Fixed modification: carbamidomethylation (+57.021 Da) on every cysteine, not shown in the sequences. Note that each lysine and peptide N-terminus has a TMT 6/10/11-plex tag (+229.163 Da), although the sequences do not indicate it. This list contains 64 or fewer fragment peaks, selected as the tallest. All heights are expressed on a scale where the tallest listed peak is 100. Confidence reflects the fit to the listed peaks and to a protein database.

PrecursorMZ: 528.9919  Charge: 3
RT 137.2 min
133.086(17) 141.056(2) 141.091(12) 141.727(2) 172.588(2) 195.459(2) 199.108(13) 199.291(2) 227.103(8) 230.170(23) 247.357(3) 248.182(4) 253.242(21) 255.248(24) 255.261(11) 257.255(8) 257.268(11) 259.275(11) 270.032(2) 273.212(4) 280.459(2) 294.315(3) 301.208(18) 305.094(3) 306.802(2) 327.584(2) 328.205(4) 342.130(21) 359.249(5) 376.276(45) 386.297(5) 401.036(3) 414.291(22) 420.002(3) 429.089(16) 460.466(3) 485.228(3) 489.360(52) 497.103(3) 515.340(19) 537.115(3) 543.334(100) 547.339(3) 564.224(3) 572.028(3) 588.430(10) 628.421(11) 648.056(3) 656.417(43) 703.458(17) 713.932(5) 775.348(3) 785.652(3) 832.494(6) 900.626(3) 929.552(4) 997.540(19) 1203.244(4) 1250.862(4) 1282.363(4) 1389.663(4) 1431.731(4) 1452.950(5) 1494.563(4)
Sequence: ALELPEDVIK
Match probability: 99%
Mods: only the fixed ones; Molecular formula: C67[13C]8H127N13[15N]2O21; Calculated monoisotopic mass: 1583.9540 Da; Matched intensity: 65%; Bonds covered: 9 of 9; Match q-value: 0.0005; Protein: Fatty acid-binding protein, liver-type (A0A3Q2GN34)
Ions assigned:
| m/z | ion |
|---|---|
| 543.334 | b_3 |
| 489.360 | y_2 |
| 376.276 | y_1 |
| 656.417 | b_4 |
| 230.170 | whole tag |
| 414.291 | b_2 |
| 342.130 | PED internal |
| 997.540 | b_7 |
| 515.340 | a_3 |
| 301.208 | b_1 |
| 703.458 | y_4 |
| 199.108 | PE-CO internal |
| 628.421 | a_4 |
| 588.430 | y_3 |
| 227.103 | PE internal |
| 832.494 | y_5 |
| 386.297 | a_2 |
| 359.249 | y_1-NH3 |
| 273.212 | a_1 |
| 929.552 | y_6 |

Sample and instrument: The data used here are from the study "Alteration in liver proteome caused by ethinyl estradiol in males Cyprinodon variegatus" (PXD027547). Taxon: Cyprinodon variegatus. The sample: run type: fraction series; material: liver; sex: male; TMT mix: 5 ethinyl estradiol 100 ng/L pools and 5 solvent control (DMSO) pools; time: 7 days exposure. Cleaved with trypsin. The mass spectrometer was LTQ Orbitrap Elite.